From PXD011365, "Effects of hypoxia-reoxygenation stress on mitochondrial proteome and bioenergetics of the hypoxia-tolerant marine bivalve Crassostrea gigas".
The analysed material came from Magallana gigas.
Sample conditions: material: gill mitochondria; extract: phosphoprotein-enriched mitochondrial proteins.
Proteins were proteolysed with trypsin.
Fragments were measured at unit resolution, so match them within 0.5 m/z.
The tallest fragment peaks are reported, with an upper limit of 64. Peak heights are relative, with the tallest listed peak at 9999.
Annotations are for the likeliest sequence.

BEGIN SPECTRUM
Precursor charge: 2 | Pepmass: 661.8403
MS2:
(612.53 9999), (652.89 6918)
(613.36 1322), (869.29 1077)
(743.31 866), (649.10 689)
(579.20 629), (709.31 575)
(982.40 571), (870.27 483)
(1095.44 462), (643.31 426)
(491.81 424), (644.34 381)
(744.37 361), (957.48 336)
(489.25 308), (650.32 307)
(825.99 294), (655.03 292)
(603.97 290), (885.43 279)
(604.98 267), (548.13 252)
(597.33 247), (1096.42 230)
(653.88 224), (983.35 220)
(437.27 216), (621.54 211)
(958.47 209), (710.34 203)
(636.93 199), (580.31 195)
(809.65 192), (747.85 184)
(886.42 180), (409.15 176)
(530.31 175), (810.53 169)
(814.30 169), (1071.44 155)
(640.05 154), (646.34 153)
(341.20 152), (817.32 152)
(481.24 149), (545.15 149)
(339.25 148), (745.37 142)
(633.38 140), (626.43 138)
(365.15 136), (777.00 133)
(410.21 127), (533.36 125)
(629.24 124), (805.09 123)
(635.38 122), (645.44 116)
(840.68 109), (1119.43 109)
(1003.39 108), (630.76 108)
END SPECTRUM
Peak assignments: 437.27 [b4-NH3]; 489.25 [y5]; 491.81 [y9(2+)]; 548.13 [y10(2+)]; 597.33 [b5-NH3]; 643.31 [a6]; 652.89 [parent-H2O(2+)]; 709.31 [y7]; 710.34 [y7 M+1]; 869.29 [y8]; 870.27 [y8 M+1]; 982.40 [y9]; 983.35 [y9 M+1]; 1095.44 [y10]; 1096.42 [y10 M+1]
Putative IDs: {"QVIIC[Carbamidomethyl]GYGEVGK": "near certain, 99%"}
Modified residues: carbamidomethylation on C5
Calculated mass: 1321.6700 Da
Error: -3.0 ppm
Intensity explained: 37%
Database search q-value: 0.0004
Precursor neutral mass: 1321.666 Da